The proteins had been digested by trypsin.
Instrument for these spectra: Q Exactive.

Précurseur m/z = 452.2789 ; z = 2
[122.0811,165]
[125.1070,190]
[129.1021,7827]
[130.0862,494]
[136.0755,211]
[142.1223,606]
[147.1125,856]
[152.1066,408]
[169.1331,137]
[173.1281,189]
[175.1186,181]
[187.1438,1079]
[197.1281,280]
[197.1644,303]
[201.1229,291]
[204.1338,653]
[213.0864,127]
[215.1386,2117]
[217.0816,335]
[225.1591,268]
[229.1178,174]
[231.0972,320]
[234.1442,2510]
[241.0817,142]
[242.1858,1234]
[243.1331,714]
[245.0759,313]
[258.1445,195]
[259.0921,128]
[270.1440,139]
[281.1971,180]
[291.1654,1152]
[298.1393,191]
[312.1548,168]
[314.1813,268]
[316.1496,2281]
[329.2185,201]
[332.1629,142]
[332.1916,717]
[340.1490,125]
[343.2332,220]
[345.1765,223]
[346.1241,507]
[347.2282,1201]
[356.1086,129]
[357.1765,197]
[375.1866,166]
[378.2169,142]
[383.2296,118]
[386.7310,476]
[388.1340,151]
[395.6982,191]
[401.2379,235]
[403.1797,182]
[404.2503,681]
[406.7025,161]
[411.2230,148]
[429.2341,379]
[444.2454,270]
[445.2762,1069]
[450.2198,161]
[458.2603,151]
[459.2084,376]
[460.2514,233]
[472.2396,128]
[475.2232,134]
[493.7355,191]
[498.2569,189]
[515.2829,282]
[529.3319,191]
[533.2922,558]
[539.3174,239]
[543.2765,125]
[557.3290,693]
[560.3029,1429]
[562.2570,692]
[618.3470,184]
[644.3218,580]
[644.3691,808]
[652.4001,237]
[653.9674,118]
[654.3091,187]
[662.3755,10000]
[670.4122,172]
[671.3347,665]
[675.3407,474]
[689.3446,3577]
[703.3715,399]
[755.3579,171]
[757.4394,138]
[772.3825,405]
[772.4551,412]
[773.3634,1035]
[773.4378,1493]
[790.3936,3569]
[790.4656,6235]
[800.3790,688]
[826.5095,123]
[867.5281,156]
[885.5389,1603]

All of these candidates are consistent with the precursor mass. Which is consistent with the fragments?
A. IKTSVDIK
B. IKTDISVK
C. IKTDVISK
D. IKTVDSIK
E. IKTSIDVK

Candidate C, IKTDVISK.

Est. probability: 99%
Annotation: y1-18 = 129.1021; y1-17 = 130.0862; y1 = 147.1125; internal IS-28 = 173.1281; internal IS = 201.1229; y4-17^2 = 215.1386; internal TD = 217.0816; b2-17 = 225.1591; y2 = 234.1442; b2 = 242.1858; internal TDV-18 = 298.1393; internal TDV = 316.1496; y3-18 = 329.2185; b3 = 343.2332; internal KTD = 345.1765; y3 = 347.2282; y7-18^2 = 386.7310; internal TDVI = 429.2341; internal KTDV = 444.2454; b4 = 458.2603; a5 = 529.3319; b5-18 = 539.3174; b5 = 557.3290; b6-18 = 652.4001; y6 = 662.3755; b6 = 670.4122; b7 = 757.4394; y7-18 = 772.4551; y7-17 = 773.4378; y7 = 790.4656
Further peaks fit a co-eluting peptide: LTEDIQGK [z=2] - y2 = 204.1338; y3 = 332.1916; y4 = 445.2762; b4 = 459.2084; y5 = 560.3029; y6 = 689.3446; y7 = 790.3936